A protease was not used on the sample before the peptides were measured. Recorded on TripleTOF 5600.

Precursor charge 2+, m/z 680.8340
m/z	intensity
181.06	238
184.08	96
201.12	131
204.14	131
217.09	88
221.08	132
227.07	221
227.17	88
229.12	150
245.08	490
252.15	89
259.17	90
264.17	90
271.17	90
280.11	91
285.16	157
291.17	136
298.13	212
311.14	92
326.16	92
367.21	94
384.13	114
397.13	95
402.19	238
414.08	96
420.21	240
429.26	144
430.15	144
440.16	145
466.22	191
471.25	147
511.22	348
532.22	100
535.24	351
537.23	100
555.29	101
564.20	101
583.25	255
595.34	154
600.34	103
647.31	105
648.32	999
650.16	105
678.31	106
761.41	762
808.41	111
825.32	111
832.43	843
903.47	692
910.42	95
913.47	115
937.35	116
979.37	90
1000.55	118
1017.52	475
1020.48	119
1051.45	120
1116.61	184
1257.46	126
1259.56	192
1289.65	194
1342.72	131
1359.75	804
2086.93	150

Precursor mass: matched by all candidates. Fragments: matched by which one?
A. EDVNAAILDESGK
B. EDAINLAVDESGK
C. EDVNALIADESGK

Answer: A
How many b and y ions does each candidate match? 11 for A, 6 for B and 9 for C.

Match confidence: 0.99
Matched peaks: 648.32 -> y6 | 832.43 -> y8 | 761.41 -> y7 | 903.47 -> y9 | 245.08 -> b2 | 1017.52 -> y10 | 535.24 -> y5 | 511.22 -> b5-H2O | 583.25 -> b6-NH3 | 420.21 -> y4 | 402.19 -> y4-H2O | 227.07 -> b2-H2O | 1116.61 -> y11 | 285.16 -> internal-VNA | 229.12 -> internal-LD | 471.25 -> internal-ILDE | 291.17 -> y3 | 204.14 -> y2 | 808.41 -> b8-H2O | 227.17 -> internal-IL | 217.09 -> a2